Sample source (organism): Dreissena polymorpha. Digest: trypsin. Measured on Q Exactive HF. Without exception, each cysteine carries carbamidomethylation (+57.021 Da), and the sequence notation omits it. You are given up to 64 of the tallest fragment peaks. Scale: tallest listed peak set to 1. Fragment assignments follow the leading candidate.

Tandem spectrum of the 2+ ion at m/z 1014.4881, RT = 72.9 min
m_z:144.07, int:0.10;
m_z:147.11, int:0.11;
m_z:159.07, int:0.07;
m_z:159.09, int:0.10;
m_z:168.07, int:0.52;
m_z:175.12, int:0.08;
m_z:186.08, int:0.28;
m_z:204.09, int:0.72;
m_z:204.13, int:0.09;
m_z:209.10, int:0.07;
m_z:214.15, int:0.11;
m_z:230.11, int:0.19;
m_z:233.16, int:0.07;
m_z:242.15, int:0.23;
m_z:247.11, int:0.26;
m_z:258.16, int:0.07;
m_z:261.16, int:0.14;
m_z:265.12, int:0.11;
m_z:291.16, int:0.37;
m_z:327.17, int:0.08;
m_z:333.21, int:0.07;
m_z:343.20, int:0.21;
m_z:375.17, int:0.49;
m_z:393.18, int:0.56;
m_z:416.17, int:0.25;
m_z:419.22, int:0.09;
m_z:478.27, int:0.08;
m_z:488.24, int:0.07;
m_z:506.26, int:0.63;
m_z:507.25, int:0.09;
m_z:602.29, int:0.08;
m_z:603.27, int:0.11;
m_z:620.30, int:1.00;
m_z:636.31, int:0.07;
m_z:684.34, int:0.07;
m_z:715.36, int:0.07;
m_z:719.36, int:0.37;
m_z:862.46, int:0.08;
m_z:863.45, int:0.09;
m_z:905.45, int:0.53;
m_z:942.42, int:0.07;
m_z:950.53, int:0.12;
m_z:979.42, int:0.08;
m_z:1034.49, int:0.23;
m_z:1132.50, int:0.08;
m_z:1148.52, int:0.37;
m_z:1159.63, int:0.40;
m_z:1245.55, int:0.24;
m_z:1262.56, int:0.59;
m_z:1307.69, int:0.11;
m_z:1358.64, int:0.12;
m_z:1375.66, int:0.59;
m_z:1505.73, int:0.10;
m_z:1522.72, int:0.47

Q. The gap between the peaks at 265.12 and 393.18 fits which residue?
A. Observed difference: 128.06. Matching residue: glutamine (Q). Residue mass: 128.06.

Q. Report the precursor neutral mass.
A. Neutral mass: 2026.962 Da; formula: (m/z − 1.00728) × 2.

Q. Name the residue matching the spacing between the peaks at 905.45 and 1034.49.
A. A gap of 129.04 fits glutamate (E), residue mass 129.04.

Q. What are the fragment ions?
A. 147.11 y1 +K; 204.13 y2 +G; 291.16 y3 +S; 419.22 y4 +Q; 620.30 y6 +NS; 719.36 y7 +V; 905.45 y8 +W; 1034.49 y9 +E; 1148.52 y10 +N; 1262.56 y11 +N; 1375.66 y12 +I; 265.12 b2 +YT; 393.18 b3 +Q; 506.26 b4 +L; 1522.72 b12; 602.29 y6-H2O; 603.27 y6-NH3; 1245.55 y11-NH3; 1358.64 y12-NH3; 247.11 b2-H2O; 375.17 b3-H2O; 488.24 b4-H2O; 636.31 b5-NH3; 478.27 a4; 214.15 QL-CO internal; 230.11 TQ internal; 233.16 LF-CO internal; 242.15 QL internal; 261.16 LF internal; 343.20 TQL internal; 159.09 imm(W)

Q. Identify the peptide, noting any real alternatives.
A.
1. YTQLFINNEWVNSQSGK [0.90]